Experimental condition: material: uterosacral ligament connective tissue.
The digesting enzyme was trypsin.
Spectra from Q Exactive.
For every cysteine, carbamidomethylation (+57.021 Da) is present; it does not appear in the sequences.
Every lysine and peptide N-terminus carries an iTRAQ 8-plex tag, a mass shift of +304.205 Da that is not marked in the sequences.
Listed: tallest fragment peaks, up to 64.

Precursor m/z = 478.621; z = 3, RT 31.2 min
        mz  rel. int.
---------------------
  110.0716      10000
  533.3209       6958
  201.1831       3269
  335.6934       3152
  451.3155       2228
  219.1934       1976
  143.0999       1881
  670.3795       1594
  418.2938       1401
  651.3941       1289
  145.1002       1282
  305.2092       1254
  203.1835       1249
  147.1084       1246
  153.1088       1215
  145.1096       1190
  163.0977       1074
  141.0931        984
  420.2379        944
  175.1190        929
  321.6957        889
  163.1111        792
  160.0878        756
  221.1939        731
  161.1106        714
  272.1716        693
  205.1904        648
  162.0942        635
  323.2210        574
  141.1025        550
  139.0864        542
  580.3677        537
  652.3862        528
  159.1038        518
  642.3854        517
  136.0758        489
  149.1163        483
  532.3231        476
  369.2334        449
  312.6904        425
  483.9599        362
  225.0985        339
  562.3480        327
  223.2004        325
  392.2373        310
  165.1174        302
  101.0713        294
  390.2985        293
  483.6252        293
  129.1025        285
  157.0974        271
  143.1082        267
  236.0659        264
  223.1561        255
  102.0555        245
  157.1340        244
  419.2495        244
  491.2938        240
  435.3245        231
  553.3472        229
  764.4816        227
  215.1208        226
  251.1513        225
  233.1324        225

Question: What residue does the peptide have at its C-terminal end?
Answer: K (lysine).

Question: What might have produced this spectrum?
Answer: LDHLAEK - 99%

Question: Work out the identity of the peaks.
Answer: 451.3155 [y1] | 651.3941 [y3] | 764.4816 [y4] | 418.2938 [b1] | 533.3209 [b2] | 670.3795 [b3] | 335.6934 [b3(2+)] | 392.2373 [b4(2+)] | 562.3480 [y2-H2O] | 390.2985 [a1] | 642.3854 [a3] | 223.1561 [internal HL-CO] | 251.1513 [internal HL] | 102.0555 [imm E] | 110.0716 [imm H] | 305.2092 [intact tag]